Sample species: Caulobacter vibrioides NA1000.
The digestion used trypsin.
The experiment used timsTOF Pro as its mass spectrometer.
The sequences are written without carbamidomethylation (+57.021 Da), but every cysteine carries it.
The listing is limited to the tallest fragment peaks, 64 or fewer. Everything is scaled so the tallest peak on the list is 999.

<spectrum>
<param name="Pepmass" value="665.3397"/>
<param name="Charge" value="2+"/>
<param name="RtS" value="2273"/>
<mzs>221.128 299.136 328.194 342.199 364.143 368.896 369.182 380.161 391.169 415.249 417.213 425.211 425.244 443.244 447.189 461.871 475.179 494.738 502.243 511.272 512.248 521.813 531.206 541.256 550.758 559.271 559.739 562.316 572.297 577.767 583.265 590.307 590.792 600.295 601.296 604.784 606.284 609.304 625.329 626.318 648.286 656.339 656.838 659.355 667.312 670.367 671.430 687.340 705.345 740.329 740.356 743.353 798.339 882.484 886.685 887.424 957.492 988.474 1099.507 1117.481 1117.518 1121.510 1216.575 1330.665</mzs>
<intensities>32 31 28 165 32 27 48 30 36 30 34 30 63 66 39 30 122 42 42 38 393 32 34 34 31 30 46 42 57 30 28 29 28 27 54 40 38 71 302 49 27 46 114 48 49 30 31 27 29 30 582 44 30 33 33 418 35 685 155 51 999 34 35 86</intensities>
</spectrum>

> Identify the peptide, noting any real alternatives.
1. IVETFDLSSYR	secure

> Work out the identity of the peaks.
b3 342.199, y3 425.211, b4-H2O 425.244, b4 443.244, y8(2+) 494.738, y4 512.248, y9-NH3(2+) 550.758, y9(2+) 559.271, b5-H2O 572.297, b5 590.307, y5 625.329, prec-H2O(2+) 656.339, b6-H2O 687.340, b6 705.345, y6 740.356, y7 887.424, y8 988.474, y9-H2O 1099.507, y9 1117.518, y10 1216.575